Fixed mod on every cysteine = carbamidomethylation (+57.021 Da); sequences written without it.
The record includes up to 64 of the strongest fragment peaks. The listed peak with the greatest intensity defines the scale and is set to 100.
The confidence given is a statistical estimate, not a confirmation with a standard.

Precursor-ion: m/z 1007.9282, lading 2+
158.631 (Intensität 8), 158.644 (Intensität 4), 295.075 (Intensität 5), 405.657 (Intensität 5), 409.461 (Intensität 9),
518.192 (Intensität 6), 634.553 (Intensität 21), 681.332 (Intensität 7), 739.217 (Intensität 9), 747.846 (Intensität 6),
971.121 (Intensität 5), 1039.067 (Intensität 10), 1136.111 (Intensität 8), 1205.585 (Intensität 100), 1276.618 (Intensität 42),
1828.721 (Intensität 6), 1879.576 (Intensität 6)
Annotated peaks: 681.332 is y5 | 1205.585 is y10 | 1276.618 is y11 | 295.075 is b2 | 739.217 is b6
ID: M(+15.99)M(+15.99)EDAEAPGEQLYQQSR (fairly confident, 90%)
Mods: oxidation on M1 and oxidation on M2
Formula: C81H127N23O33S2
Monoisotopic mass: 2013.8408 Da
Explained intensity: 63%
Bond coverage: 4 of 16
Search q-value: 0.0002
Measured neutral mass: 2013.842 Da

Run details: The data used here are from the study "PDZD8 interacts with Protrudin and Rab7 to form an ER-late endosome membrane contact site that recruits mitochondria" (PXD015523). Sampled organism(s): Homo sapiens. Digestion: trypsin. Instrument: Q Exactive Plus. Fragments with a clear isotope pattern were recalculated as singly charged ions.